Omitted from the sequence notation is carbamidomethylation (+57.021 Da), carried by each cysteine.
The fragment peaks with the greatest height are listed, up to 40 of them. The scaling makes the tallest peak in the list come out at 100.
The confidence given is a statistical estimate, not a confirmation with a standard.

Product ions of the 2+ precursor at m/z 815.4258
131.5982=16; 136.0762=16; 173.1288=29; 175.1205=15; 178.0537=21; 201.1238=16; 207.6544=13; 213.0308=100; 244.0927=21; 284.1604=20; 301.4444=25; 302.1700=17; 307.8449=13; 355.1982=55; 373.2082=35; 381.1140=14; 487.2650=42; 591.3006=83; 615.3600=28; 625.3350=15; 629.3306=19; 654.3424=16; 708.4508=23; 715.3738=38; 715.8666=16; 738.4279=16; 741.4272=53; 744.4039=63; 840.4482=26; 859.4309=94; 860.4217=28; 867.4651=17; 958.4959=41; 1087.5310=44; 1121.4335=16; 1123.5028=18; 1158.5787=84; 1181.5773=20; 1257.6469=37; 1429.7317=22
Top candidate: SITAVAEVN(+0.98)EKPNTR, probability 99%
Elemental formula: C68H116N20O26; Calculated monoisotopic mass: 1628.8370 Da; Backbone bonds with an ion: 11 of 14; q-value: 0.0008; Protein's organism: Danio rerio; Order not fixed by the main ion series: S1-I2, P12-T14
Matched peaks: 173.1288 = a2; 175.1205 = y1; 201.1238 = b2; 284.1604 = b3-18; 302.1700 = b3; 355.1982 = b4-18; 373.2082 = b4; 487.2650 = y4; 615.3600 = y5; 629.3306 = y11^2+; 654.3424 = b7-18; 715.3738 = y13^2+; 744.4039 = y6; 859.4309 = y7; 958.4959 = y8; 1087.5310 = y9; 1158.5787 = y10; 1257.6469 = y11; 1429.7317 = y13

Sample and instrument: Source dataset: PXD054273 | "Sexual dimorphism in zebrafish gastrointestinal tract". Source organism: Danio rerio. Sample conditions: material: gastrointestinal tract. Enzyme used for proteolysis: trypsin. Which instrument and fragmentation? Q Exactive HF and HCD.